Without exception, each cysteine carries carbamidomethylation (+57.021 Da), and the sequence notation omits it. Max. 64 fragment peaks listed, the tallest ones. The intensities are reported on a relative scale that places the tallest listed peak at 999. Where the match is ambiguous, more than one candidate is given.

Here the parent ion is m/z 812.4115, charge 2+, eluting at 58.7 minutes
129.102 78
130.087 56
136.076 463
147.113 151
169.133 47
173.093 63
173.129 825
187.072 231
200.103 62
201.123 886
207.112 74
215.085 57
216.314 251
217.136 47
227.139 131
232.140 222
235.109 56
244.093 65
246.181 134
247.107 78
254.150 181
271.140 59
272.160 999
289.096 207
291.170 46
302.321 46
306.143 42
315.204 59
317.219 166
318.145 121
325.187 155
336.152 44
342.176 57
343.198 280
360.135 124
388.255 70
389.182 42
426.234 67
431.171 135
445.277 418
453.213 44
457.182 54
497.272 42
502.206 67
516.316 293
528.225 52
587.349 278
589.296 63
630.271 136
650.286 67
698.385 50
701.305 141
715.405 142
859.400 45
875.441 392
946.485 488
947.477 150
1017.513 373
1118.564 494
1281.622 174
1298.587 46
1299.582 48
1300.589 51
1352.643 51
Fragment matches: 129.102 y1-H2O | 130.087 y1-NH3 | 136.076 immonium Y | 147.113 y1 | 173.093 int TA | 173.129 a2 | 200.103 int QA | 201.123 b2 | 207.112 int AY-CO | 235.109 int AY | 246.181 y2 | 254.150 b3-H2O | 271.140 int QAA | 272.160 b3 | 289.096 int CQ | 306.143 int AAY | 315.204 a4 | 317.219 y3 | 318.145 int AYT-H2O | 325.187 b4-H2O | 336.152 int AYT | 343.198 b4 | 360.135 int ACQ | 388.255 y4 | 431.171 int AACQ | 445.277 y5 | 516.316 y6 | 587.349 y7 | 589.296 b6-H2O | 698.385 y8-NH3 | 715.405 y8 | 875.441 y9 | 946.485 y10 | 1017.513 y11 | 1118.564 y12 | 1281.622 y13
Possible identities:
  SLAAYTAACQAAGAAVK | firm, 99%
PTMs: only the fixed ones | Chemical formula: C69H114N20O23S | Precursor error: -0.1 ppm | Matched intensity: 78% | Bonds covered: 15 of 16 | Measured neutral mass: 1622.808 Da | Residues whose order the peaks leave open: S1-L2

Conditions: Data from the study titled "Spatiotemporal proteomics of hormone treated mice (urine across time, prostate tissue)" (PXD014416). Sample: Mus musculus. Recorded for this sample: material: prostate; treatment: untreated; time: 8 weeks. Proteins were subjected to digestion with trypsin. Fragmentation was carried out by HCD, with Q Exactive as the instrument.